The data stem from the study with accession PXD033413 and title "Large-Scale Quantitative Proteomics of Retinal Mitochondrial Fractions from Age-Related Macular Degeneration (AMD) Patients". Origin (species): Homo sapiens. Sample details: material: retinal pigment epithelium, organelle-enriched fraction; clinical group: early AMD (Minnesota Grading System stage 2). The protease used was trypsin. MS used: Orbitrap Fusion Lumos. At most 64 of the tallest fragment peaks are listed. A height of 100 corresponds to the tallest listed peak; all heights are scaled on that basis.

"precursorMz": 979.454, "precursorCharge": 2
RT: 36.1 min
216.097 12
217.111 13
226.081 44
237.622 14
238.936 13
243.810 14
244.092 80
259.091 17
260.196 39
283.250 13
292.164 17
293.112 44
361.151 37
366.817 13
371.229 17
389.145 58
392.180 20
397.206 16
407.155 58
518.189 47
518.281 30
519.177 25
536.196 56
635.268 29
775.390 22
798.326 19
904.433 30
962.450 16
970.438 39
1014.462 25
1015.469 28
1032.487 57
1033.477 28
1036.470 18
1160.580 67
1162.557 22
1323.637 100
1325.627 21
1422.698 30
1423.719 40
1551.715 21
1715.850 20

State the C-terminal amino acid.
Lysine (K).

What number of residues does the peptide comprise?
A total of 15 residues.

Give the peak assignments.
260.196 -> y_2+ +LK | 518.281 -> y_4+ +EE | 775.390 -> y_6+ +QE | 904.433 -> y_7+ +E | 1032.487 -> y_8+ +Q | 1160.580 -> y_9+ +K | 1323.637 -> y_10+ +Y | 1422.698 -> y_11+ +V | 244.092 -> b_2+ +EN | 407.155 -> b_3+ +Y | 536.196 -> b_4+ +E | 635.268 -> b_5+ +V | 798.326 -> b_6+ +Y | 371.229 -> y_3-H2O+ | 1014.462 -> y_8-H2O+ | 1015.469 -> y_8-NH3+ | 226.081 -> b_2-H2O+ | 389.145 -> b_3-H2O+ | 518.189 -> b_4-H2O+ | 519.177 -> b_4-NH3+ | 1036.470 -> b_8-H2O+ | 216.097 -> a_2+ | 970.438 -> precursor-H2O++ | 259.091 -> internal EE | 292.164 -> internal YK | 293.112 -> internal YE | 392.180 -> internal YEV

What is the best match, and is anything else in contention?
ENYEVYKQEQEEELK (0.99)

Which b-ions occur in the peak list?
b2, b3, b4, b5 and b6.

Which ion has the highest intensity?
It is y_10+ at m/z 1323.637: the last 10 residues (YKQEQEEELK), charge 1+.

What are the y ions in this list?
y2, y4, y6, y7, y8, y9, y10 and y11.

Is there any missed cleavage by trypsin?
Missed cleavage count: 1; located after K7.